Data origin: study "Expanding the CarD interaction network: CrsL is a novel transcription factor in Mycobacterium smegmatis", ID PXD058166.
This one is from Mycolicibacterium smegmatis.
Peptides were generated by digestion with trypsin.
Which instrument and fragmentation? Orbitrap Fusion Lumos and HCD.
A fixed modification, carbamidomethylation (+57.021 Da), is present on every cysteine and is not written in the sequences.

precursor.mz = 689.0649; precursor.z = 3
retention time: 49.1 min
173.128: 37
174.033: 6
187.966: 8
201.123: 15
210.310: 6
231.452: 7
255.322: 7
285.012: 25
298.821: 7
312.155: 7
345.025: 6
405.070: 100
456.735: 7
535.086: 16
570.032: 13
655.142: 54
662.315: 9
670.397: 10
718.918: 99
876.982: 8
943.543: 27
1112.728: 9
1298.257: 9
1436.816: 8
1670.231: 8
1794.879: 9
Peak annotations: 943.54 y8+ | 670.40 y12++ | 718.92 y13++ | 201.12 b2+ | 173.13 a2+
Suggested sequence: TVLESVPPVTVPSEIEKLK
Certainty: 0.60